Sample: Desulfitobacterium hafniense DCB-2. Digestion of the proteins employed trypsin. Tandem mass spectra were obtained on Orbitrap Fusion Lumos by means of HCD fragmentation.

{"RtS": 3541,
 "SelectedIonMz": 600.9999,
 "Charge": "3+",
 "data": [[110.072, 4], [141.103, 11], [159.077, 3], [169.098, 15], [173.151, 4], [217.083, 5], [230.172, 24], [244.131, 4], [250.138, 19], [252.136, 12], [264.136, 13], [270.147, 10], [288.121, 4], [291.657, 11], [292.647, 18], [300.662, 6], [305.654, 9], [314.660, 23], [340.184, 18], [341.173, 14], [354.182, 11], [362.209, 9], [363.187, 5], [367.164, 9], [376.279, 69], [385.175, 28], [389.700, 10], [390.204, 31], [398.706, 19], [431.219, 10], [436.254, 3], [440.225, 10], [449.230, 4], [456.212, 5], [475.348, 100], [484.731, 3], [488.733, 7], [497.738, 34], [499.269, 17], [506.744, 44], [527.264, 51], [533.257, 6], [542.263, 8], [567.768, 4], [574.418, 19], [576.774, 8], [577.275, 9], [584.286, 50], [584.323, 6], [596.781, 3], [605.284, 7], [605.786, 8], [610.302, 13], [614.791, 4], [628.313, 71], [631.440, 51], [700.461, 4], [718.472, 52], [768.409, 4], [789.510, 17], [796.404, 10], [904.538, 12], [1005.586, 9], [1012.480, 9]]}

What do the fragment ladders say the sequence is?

With m/z 600.9999 and charge 3+, the precursor has a neutral mass of 1799.978 Da.

We read the y series from the C-terminus, starting from water plus a proton (19.018):
y1 376.279: +357.261 = K(+229.16)
y2 475.348: +99.069 = V
y3 574.418: +99.070 = V
y4 631.440: +57.022 = G
y5 718.472: +87.032 = S
y6 789.510: +71.038 = A
y7 904.538: +115.028 = D
y8 1005.586: +101.048 = T
Final y -> MH+: 795.40 = a gap, not read here

b series, reading in from the N-terminus, initial value a proton (1.007):
b1 390.204: +389.197 = C(+57.02) with the terminal +229.16
b2 527.264: +137.060 = H
b3 628.313: +101.049 = T
b5 796.404: +168.091 = possibly A + P
b7 1012.480: +216.076 = possibly D + T, or E + S

What the steps support is (+229.16)-C(+57.02)HT[gap 168.091]TDASGVVK(+229.16); they leave the rest open.

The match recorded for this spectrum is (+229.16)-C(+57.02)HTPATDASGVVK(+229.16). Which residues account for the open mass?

168.091: PA, 168.090 by calculation
Whole peptide: calculated 1799.961 Da, measured 1799.978.

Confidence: high
Matched peaks:
110.072  Imm-H
141.103  int PA-CO
159.077  int AS
169.098  int PA
217.083  int TD
230.172  tag ion
244.131  int SGV
252.136  int TPA-H2O
264.136  b2^2+
270.147  int TPA
288.121  int ATD
305.654  b3-H2O^2+
314.660  b3^2+
354.182  b4-H2O^2+
362.209  a1
363.187  b4^2+
376.279  y1
385.175  int PATD
389.700  b5-H2O^2+
390.204  b1
398.706  b5^2+
440.225  b6-H2O^2+
449.230  b6^2+
456.212  int PATDA
475.348  y2
497.738  b7-H2O^2+
499.269  a2
506.744  b7^2+
527.264  b2
533.257  b8-H2O^2+
542.263  b8^2+
574.418  y3
576.774  b9-H2O^2+
577.275  b9-H2O^2+ isotope
605.284  b10-H2O^2+
605.786  b10-H2O^2+ isotope
610.302  b3-H2O
628.313  b3
631.440  y4
700.461  y5-H2O
718.472  y5
768.409  a5
789.510  y6
796.404  b5
904.538  y7
1005.586  y8
1012.480  b7